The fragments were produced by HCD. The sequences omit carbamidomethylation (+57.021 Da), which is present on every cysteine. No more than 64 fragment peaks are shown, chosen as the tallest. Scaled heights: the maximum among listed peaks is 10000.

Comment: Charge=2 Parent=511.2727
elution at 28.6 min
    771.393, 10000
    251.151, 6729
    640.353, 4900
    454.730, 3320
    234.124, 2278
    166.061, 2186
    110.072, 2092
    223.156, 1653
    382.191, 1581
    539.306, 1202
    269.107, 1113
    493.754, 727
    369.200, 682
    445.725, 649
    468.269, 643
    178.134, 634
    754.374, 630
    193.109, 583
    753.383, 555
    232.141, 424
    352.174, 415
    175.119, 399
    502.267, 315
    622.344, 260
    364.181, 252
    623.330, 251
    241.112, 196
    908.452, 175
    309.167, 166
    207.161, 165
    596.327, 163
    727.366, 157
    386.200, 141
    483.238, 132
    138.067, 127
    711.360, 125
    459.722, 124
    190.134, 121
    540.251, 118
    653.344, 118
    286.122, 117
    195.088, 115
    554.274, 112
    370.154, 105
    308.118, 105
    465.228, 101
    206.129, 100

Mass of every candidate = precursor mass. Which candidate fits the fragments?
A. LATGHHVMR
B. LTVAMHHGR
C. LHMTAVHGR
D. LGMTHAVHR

Result: C, LHMTAVHGR. Tally of matched b and y ions: 4 for A, 6 for B, 15 for C and 4 for D.

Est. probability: 99%
Fragment assignments: 110.07 imm. H, 175.12 y(1), 195.09 internal HG, 223.16 a(2), 232.14 y(2), 241.11 internal HM-CO, 251.15 b(2), 269.11 internal HM, 352.17 y(3)-NH3, 364.18 b(3)-H2O, 369.20 y(3), 370.15 internal HMT, 382.19 b(3), 386.20 y(7)²⁺, 445.73 y(8)-H2O²⁺, 454.73 y(8)²⁺, 465.23 b(4)-H2O, 468.27 y(4), 483.24 b(4), 502.27 prec-H2O²⁺, 539.31 y(5), 554.27 b(5), 622.34 y(6)-H2O, 623.33 y(6)-NH3, 640.35 y(6), 653.34 b(6), 753.38 y(7)-H2O, 754.37 y(7)-NH3, 771.39 y(7), 908.45 y(8)